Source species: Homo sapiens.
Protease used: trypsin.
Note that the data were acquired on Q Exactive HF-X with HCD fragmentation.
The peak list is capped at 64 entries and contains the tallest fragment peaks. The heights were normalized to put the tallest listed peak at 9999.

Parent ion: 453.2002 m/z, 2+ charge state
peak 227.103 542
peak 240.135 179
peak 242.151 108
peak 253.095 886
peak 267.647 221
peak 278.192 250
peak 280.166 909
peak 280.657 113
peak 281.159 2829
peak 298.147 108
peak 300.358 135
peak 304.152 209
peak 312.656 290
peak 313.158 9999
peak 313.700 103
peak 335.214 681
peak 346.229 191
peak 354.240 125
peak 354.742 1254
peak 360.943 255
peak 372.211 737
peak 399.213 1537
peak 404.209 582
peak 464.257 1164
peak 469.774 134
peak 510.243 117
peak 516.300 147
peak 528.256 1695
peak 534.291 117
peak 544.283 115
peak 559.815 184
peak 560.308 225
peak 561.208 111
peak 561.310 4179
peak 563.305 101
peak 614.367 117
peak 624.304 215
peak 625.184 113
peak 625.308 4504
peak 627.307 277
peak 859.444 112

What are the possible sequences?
{"S(ph)LPEAM(ox)R(+6)": "good"}

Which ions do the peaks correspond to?
399.213 y3 | 528.256 y4 | 625.308 y5 | 313.158 y5²⁺ | 335.214 y3-CH4SO | 464.257 y4-CH4SO | 510.243 y4-H2O | 561.310 y5-CH4SO | 281.159 y5-CH4SO²⁺ | 304.152 y5-H2O²⁺ | 280.166 b3-H3PO4 | 253.095 a2 | 404.209 p-H3PO4²⁺ | 227.103 PE internal

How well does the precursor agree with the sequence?
Calculated m/z: 453.1983; error: +4.1 ppm.

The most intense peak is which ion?
Identity of m/z 313.158: y5²⁺ - the last 5 residues (PEAMR), charge 2+.

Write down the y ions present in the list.
y3, y4 and y5.

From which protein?
Microtubule organization protein AKNA (AKNA, Q7Z591), residues 770 to 776.